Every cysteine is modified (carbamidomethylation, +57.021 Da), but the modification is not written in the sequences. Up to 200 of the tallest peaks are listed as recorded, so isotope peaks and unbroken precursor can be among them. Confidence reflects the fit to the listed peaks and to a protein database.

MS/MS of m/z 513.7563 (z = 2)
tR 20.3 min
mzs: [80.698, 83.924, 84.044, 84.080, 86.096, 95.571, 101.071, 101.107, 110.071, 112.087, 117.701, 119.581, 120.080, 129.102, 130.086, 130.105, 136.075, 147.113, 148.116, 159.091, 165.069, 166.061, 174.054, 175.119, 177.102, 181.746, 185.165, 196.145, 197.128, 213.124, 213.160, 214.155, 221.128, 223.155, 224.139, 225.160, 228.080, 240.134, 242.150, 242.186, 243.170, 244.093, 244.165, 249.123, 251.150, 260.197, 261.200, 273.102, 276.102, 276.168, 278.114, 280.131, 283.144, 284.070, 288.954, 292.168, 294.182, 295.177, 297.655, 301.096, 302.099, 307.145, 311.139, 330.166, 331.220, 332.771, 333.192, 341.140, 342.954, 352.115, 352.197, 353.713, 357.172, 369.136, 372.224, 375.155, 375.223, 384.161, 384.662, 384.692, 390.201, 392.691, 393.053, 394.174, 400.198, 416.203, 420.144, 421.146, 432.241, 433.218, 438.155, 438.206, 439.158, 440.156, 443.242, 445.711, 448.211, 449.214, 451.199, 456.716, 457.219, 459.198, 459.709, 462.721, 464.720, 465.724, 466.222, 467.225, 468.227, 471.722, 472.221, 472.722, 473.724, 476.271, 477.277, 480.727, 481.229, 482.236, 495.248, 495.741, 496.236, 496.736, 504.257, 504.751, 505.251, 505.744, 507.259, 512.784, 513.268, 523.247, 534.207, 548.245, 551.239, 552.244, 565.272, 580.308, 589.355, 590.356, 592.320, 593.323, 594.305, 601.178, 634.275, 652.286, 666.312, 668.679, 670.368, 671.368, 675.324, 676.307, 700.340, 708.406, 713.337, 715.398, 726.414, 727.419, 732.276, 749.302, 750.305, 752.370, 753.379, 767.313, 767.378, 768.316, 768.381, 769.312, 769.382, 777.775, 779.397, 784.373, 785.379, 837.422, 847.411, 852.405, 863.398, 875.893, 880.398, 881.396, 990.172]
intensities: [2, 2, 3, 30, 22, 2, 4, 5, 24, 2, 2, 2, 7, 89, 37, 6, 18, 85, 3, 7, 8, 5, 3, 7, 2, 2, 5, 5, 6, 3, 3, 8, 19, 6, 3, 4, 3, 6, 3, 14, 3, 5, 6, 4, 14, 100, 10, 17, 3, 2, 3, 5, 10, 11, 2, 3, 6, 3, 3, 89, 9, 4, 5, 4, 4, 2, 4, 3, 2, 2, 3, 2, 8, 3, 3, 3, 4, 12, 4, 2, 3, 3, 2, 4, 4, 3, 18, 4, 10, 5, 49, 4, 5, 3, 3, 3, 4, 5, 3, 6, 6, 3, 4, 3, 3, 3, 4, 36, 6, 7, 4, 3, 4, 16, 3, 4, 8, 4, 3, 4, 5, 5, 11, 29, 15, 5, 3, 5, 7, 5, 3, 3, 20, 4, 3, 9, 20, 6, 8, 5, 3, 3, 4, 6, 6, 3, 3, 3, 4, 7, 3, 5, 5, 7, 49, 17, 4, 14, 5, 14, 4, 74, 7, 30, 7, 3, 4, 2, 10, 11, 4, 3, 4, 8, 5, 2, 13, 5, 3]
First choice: M[Oxidation]H[Oxidation]HLTDLK 90%
Modifications: oxidation on M1 and oxidation on H2 | Theoretical neutral mass: 1025.4964 Da | Explained intensity: 64% | Bonds covered: 6 of 7 | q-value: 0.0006 | Observed mass: 1025.498 Da | Residues the ladder does not order: M1-H2
Explained peaks:
m/z 84.080: K-NH3 immonium
m/z 86.096: L/I immonium
m/z 101.107: K immonium
m/z 110.071: H immonium
m/z 129.102: y1-H2O
m/z 130.086: y1-NH3
m/z 130.105: y1-H2O+i
m/z 147.113: y1
m/z 148.116: y1+i
m/z 223.155: internal-HL-CO
m/z 242.186: y2-H2O
m/z 243.170: y2-NH3
m/z 251.150: internal-HL
m/z 260.197: y2
m/z 261.200: y2+i
m/z 273.102: a2
m/z 301.096: b2
m/z 302.099: b2+i
m/z 330.166: internal-LTD
m/z 352.197: internal-HLT
m/z 375.155: b6-H2O(2+)
m/z 375.223: y3
m/z 384.161: b6(2+)
m/z 384.662: b6(2+)+i
m/z 420.144: b3-H2O
m/z 421.146: b3-H2O+i
m/z 438.155: b3
m/z 439.158: b3+i
m/z 467.225: internal-HLTD
m/z 468.227: internal-HLTD+i
m/z 476.271: y4
m/z 477.277: y4+i
m/z 504.751: parent-H2O(2+)
m/z 505.251: internal-H[Oxidation]HLT
m/z 523.247: a4
m/z 551.239: b4
m/z 552.244: b4+i
m/z 589.355: y5
m/z 590.356: y5+i
m/z 634.275: b5-H2O
m/z 652.286: b5
m/z 708.406: y6-H2O
m/z 726.414: y6
m/z 727.419: y6+i
m/z 749.302: b6-H2O
m/z 750.305: b6-H2O+i
m/z 767.313: b6
m/z 768.316: b6+i
m/z 769.312: b6+2i
m/z 852.405: a7
m/z 880.398: b7
m/z 881.396: b7+i

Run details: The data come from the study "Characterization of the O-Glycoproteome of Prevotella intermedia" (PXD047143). Origin (species): Prevotella intermedia ATCC 25611 = DSM 20706. The sample: strain: ATCC 25611. Proteolysis was carried out with trypsin. Instrument | Orbitrap Fusion Lumos.